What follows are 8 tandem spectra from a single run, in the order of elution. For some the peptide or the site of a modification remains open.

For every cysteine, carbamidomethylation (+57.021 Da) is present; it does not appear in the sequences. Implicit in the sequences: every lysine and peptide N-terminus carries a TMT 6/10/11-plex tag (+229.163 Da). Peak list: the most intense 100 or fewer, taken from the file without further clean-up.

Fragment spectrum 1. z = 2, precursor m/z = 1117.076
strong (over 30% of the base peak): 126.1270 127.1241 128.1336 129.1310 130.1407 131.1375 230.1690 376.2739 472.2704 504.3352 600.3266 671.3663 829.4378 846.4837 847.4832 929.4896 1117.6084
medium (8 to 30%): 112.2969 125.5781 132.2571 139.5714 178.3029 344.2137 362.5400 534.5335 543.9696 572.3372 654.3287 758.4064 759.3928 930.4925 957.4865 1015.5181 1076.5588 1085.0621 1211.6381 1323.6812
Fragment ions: 376.2739 y1; 504.3352 y2; 846.4837 y6; 344.2137 b1; 472.2704 b2; 600.3266 b3; 671.3663 b4; 758.4064 b5; 829.4378 b6; 957.4865 b7; 654.3287 b4-NH3; 572.3372 a3; 230.1690 intact tag; 126.1270 tag reporter; 127.1241 tag reporter; 128.1336 tag reporter; 129.1310 tag reporter; 130.1407 tag reporter; 131.1375 tag reporter; 847.4832 y6 13C
Best match: NQQASAQGPQM[Oxidation]PGSTQK picked at isotope +1
Assignment confidence: 95%
Other candidates: nothing close

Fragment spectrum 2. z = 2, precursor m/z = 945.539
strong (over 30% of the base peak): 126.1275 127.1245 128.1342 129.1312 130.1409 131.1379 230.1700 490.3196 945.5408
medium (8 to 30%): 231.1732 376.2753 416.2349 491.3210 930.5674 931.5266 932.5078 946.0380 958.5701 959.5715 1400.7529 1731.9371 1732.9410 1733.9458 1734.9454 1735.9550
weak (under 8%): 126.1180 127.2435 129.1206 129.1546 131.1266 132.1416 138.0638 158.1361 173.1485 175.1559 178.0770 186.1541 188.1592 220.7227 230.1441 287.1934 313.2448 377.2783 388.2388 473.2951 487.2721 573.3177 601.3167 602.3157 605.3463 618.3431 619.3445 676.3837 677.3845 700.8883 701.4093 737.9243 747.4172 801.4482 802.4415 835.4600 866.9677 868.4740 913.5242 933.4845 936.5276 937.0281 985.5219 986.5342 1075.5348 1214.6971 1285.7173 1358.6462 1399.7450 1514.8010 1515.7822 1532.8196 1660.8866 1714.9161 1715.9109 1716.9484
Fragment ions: 376.2753 y1; 490.3196 y2; 605.3463 y3; 676.3837 y4; 747.4172 y5; 287.1934 b1; 416.2349 b2; 487.2721 b3; 601.3167 b4; 958.5701 b5; 1399.7450 b10; 473.2951 y2-NH3; 388.2388 a2; 573.3177 a4; 936.5276 parent-NH3++; 230.1700 intact tag; 126.1180 tag reporter; 126.1275 tag reporter; 127.1245 tag reporter; 128.1342 tag reporter; 129.1312 tag reporter; 130.1409 tag reporter; 131.1379 tag reporter; 132.1416 tag reporter 13C; 231.1732 intact tag 13C; 377.2783 y1 13C; 491.3210 y2 13C; 602.3157 b4 13C; 677.3845 y4 13C; 937.0281 parent-NH3++ 13C; 959.5715 b5 13C; 1400.7529 b10 13C
Best match: GEANKPSAADNK picked at isotope +1
Assignment confidence: 98%
Other candidates: nothing close

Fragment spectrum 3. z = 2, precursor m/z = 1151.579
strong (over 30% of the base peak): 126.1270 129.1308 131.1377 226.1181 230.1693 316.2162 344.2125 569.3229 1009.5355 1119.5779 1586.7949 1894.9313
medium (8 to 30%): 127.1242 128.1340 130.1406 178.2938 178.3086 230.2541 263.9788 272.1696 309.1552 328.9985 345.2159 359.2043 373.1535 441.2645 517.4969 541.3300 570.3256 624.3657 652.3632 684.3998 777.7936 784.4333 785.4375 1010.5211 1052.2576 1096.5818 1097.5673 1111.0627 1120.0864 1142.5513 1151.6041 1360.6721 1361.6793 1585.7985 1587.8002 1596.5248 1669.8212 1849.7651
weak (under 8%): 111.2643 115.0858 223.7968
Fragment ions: 272.1696 y2; 359.2043 y3; 784.4333 y8; 1009.5355 y10; 1096.5818 y11; 1360.6721 y13; 1585.7985 y15; 344.2125 b1; 441.2645 b2; 569.3229 b3; 652.3632 b4-CH4SO; 316.2162 a1; 541.3300 a3; 1142.5513 parent-NH3++; 373.1535 PQM[Oxidation] internal; 230.1693 intact tag; 126.1270 tag reporter; 127.1242 tag reporter; 128.1340 tag reporter; 129.1308 tag reporter; 130.1406 tag reporter; 131.1377 tag reporter; 345.2159 b1 13C; 570.3256 b3 13C; 785.4375 y8 13C; 1361.6793 y13 13C; 1586.7949 y15 13C; 1587.8002 y15 13C2
Best match: NPQM[Oxidation]PQYTSPQPGSALSPR picked at isotope +1
Assignment confidence: 99%
Other candidates: nothing close

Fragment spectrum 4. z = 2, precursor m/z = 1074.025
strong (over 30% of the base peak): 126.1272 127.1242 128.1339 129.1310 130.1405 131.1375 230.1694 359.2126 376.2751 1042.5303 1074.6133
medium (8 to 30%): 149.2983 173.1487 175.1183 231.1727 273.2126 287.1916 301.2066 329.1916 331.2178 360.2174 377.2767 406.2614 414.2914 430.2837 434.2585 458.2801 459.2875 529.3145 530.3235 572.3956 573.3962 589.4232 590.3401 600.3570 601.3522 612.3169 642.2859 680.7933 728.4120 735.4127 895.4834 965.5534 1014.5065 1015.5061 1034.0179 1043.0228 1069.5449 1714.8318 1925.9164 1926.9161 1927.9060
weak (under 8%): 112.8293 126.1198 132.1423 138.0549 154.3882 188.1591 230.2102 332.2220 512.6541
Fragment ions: 175.1183 y1; 735.4127 y6; 359.2126 b1; 458.2801 b2; 529.3145 b3; 600.3570 b4; 728.4120 b5; 1014.5065 b8; 331.2178 a1; 430.2837 a2; 230.1694 intact tag; 126.1198 tag reporter; 126.1272 tag reporter; 127.1242 tag reporter; 128.1339 tag reporter; 129.1310 tag reporter; 130.1405 tag reporter; 131.1375 tag reporter; 132.1423 tag reporter 13C; 231.1727 intact tag 13C; 332.2220 a1 13C; 360.2174 b1 13C; 459.2875 b2 13C; 1015.5061 b8 13C
Best match: EVAAQGNDYSM[Oxidation]AFLTQR picked at isotope +1
Assignment confidence: 99%
Other candidates: nothing close

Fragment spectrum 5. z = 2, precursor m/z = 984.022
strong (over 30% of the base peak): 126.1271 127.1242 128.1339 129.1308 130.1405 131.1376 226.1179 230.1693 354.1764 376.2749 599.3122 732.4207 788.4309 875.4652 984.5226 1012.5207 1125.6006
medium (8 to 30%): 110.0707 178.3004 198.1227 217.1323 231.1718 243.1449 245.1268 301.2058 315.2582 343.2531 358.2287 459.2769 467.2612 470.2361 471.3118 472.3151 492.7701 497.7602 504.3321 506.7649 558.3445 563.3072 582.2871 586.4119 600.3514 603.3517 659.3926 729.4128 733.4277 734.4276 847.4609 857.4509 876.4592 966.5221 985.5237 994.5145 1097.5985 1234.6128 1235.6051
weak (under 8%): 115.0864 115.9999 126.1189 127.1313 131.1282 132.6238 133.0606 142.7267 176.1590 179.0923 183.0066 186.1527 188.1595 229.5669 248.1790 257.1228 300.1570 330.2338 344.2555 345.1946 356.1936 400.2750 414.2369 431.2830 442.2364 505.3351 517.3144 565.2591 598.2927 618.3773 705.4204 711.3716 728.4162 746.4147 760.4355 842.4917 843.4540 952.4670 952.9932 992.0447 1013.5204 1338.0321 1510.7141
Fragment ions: 376.2749 y1; 504.3321 y2; 732.4207 y4; 847.4609 y5; 343.2531 b1; 471.3118 b2; 600.3514 b3; 728.4162 b4; 1234.6128 b8; 315.2582 a1; 230.1693 intact tag; 126.1189 tag reporter; 126.1271 tag reporter; 127.1242 tag reporter; 127.1313 tag reporter; 128.1339 tag reporter; 129.1308 tag reporter; 130.1405 tag reporter; 131.1376 tag reporter; 231.1718 intact tag 13C; 344.2555 b1 13C; 472.3151 b2 13C; 505.3351 y2 13C; 729.4128 b4 13C; 733.4277 y4 13C; 734.4276 y4 13C2
Best match: LQEQIYDDPMQK picked at isotope +1
Assignment confidence: 90%
Other candidates: nothing close

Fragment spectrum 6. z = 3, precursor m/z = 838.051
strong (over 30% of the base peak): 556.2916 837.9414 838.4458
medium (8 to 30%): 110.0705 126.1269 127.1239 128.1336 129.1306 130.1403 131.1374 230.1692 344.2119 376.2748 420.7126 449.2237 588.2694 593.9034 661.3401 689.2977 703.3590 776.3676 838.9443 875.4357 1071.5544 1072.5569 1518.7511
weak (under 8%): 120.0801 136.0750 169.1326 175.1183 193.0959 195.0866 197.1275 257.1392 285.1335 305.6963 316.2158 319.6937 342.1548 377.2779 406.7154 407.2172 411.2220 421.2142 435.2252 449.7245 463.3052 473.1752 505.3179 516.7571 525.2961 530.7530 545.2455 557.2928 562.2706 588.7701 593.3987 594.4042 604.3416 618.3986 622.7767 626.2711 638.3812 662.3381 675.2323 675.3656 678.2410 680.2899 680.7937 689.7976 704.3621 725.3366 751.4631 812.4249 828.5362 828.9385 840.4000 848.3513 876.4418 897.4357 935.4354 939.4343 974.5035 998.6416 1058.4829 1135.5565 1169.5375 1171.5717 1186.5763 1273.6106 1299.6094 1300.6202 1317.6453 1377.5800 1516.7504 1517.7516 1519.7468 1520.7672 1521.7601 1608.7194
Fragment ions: 175.1183 y1; 626.2711 y4; 725.3366 y5; 939.4343 y7; 1135.5565 y9; 344.2119 b1; 556.2916 b3; 703.3590 b4; 420.7126 b5++; 897.4357 b6; 449.2237 b6++; 530.7530 b7++; 588.2694 b8++; 1377.5800 b10; 689.2977 b10++; 562.2706 y4-CH4SO; 661.3401 y5-CH4SO; 776.3676 y6-CH4SO; 875.4357 y7-CH4SO; 974.5035 y8-CH4SO; 1071.5544 y9-CH4SO; 1186.5763 y10-CH4SO; 1273.6106 y11-CH4SO; 1608.7194 y14-CH4SO; 622.7767 b9-H2O++; 680.2899 b10-H2O++; 935.4354 b15-NH3++; 316.2158 a1; 675.3656 a4; 342.1548 FHG internal; 411.2220 DPVV internal; 473.1752 HGYD internal; 110.0705 immonium H; 120.0801 immonium F; 136.0750 immonium Y; 230.1692 intact tag; 126.1269 tag reporter; 127.1239 tag reporter; 128.1336 tag reporter; 129.1306 tag reporter; 130.1403 tag reporter; 131.1374 tag reporter; 421.2142 b5++ 13C; 449.7245 b6++ 13C; 557.2928 b3 13C; 588.7701 b8++ 13C; 662.3381 y5-CH4SO 13C; 680.7937 b10-H2O++ 13C; 689.7976 b10++ 13C; 704.3621 b4 13C; 876.4418 y7-CH4SO 13C; 1072.5569 y9-CH4SO 13C
Best match: NPDFHGYDSDPVVDVW[Trp->Kynurenin]NM[Oxidation]R
Assignment confidence: 85%
Other candidates: nothing close

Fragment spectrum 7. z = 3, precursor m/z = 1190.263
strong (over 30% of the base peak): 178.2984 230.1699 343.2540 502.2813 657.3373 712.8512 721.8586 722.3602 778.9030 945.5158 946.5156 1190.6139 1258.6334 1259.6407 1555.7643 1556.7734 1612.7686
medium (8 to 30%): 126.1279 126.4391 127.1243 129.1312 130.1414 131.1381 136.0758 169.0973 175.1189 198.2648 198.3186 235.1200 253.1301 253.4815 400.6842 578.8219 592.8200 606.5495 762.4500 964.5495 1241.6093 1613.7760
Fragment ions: 175.1189 y1; 945.5158 y10; 1258.6334 y13; 1612.7686 y17; 343.2540 b1; 762.4500 b5; 964.5495 b7; 592.8200 b9++; 657.3373 b10++; 721.8586 b11++; 1555.7643 b12; 1241.6093 y13-NH3; 502.2813 b8-H2O++; 712.8512 b11-H2O++; 169.0973 PA internal; 235.1200 PH internal; 136.0758 immonium Y; 230.1699 intact tag; 126.1279 tag reporter; 127.1243 tag reporter; 129.1312 tag reporter; 130.1414 tag reporter; 131.1381 tag reporter; 722.3602 b11++ 13C; 946.5156 y10 13C; 1259.6407 y13 13C; 1556.7734 b12 13C; 1613.7760 y17 13C
Best match: LPHNATTGYEELLSEAGPAEPTDSSGALQGGLR picked at isotope +1
Assignment confidence: 90%
Other candidates: nothing close

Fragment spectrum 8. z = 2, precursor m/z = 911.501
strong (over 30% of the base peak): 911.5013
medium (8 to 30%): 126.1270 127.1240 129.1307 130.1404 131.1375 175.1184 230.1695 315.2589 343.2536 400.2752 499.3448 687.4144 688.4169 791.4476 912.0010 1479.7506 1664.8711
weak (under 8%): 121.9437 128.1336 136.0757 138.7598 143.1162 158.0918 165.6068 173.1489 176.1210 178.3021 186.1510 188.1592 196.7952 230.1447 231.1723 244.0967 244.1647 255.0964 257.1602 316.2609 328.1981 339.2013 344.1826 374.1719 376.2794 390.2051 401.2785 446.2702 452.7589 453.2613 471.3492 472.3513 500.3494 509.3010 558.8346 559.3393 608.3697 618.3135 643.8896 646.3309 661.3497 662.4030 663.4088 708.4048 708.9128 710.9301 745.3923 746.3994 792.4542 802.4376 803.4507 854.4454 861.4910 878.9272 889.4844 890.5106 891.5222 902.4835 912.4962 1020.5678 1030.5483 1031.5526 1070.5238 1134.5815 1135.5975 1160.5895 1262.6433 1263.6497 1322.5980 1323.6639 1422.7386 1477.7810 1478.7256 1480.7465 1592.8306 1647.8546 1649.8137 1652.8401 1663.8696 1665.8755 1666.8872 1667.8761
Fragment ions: 175.1184 y1; 446.2702 y4; 687.4144 y6; 802.4376 y7; 1030.5483 y9; 1478.7256 y13; 343.2536 b1; 400.2752 b2; 499.3448 b3; 662.4030 b4; 791.4476 b5; 890.5106 b6; 1134.5815 b8; 1262.6433 b9; 158.0918 y1-NH3; 257.1602 y2-NH3; 328.1981 y3-NH3; 315.2589 a1; 471.3492 a3; 902.4835 parent-NH3++; 136.0757 immonium Y; 230.1695 intact tag; 126.1270 tag reporter; 127.1240 tag reporter; 128.1336 tag reporter; 129.1307 tag reporter; 130.1404 tag reporter; 131.1375 tag reporter; 176.1210 y1 13C; 231.1723 intact tag 13C; 316.2609 a1 13C; 401.2785 b2 13C; 472.3513 a3 13C; 500.3494 b3 13C; 663.4088 b4 13C; 688.4169 y6 13C; 792.4542 b5 13C; 1031.5526 y9 13C; 1263.6497 b9 13C
Best match: LGVYEVEDQITAVR picked at isotope +1
Assignment confidence: 50%
Other candidates: LGVYEVEDQLTAVR picked at isotope +1 (50%)
Leucine and isoleucine cannot be told apart here.

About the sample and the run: Species in the dataset: Homo sapiens and Mus musculus. Conditions of this sample: method: TMT isobaric labelling, high pH reversed-phase fractionation, nanoLC-MS/MS DDA; fraction: fraction 10. The protease used was trypsin. The fragmentation method was HCD.